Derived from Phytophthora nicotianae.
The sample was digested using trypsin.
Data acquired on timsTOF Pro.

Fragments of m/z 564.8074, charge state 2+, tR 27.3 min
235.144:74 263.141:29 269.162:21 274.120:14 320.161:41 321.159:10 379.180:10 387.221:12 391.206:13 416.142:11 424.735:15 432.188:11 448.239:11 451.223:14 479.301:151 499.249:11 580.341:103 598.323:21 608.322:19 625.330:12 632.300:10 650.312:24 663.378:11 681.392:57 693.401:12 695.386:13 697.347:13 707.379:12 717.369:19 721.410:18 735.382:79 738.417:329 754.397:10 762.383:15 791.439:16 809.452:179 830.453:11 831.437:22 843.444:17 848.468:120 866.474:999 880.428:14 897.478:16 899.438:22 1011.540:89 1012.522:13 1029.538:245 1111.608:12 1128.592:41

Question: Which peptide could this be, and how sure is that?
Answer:
1) VYGAGTTPLHL (prob. 99%)

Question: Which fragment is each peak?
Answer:
235.144 a2
263.141 b2
269.162 y2
320.161 b3
424.735 y9-18^2+
479.301 y4
580.341 y5
632.300 b7-18
650.312 b7
663.378 y6-18
681.392 y6
738.417 y7
791.439 y8-18
809.452 y8
848.468 y9-18
866.474 y9
1011.540 y10-18
1029.538 y10

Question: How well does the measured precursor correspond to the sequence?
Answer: The error is +2.4 ppm relative to the theoretical m/z of 564.8060.

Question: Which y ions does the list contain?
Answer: y2, y4, y5, y6, y7, y8, y9 and y10.

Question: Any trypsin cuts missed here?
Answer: It has none.

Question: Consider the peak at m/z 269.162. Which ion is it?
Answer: Peak at m/z 269.162, assigned y2: the last 2 residues (HL), charge 1+.